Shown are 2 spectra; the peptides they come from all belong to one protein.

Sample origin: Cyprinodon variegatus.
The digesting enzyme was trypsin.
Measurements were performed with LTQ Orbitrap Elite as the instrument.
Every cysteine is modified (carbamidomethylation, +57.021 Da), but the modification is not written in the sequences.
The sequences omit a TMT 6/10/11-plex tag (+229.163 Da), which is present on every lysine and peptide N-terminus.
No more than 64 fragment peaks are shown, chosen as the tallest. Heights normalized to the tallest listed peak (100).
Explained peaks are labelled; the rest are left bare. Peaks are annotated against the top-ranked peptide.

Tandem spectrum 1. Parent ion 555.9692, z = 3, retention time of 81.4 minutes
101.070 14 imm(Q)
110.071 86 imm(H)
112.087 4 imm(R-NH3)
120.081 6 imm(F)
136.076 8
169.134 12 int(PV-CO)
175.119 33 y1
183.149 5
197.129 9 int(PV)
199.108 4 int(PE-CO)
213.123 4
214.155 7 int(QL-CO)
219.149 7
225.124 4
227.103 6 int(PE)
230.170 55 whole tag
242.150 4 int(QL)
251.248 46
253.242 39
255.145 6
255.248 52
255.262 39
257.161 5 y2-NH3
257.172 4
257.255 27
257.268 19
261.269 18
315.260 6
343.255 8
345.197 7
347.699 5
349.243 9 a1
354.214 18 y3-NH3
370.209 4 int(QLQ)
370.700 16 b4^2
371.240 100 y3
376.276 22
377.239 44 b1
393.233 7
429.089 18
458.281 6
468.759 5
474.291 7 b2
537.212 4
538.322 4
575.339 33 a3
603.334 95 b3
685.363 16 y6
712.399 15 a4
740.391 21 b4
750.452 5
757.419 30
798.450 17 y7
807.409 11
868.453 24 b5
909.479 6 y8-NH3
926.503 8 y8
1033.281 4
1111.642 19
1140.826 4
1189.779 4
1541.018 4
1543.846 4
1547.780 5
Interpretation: FPEHQLQADPVR, probability 0.99

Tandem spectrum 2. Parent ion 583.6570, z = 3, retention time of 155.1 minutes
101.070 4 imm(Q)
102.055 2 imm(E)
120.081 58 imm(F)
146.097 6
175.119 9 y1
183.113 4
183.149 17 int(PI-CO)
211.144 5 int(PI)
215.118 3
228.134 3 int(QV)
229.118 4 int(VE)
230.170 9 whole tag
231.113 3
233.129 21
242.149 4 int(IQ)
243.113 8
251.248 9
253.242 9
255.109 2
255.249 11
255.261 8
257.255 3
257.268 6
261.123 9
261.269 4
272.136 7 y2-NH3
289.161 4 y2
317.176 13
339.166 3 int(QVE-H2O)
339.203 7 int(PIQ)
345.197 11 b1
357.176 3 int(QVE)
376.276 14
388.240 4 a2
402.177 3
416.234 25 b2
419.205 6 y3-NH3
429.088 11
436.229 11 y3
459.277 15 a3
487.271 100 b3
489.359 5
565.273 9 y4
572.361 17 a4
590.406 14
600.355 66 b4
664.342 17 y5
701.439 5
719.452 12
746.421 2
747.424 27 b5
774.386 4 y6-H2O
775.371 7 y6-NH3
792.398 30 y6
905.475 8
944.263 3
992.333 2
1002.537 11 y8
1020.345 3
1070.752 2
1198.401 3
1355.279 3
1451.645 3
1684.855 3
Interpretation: DAAIFPIQVEFNR, probability 0.99

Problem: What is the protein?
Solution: Hypoxia up-regulated protein 1 (A0A3Q2FCG5).

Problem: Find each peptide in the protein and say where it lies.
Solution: FPEHQLQADPVR (118-129), DAAIFPIQVEFNR (416-428).

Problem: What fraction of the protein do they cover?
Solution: covered=25; length=952 residues; coverage=3%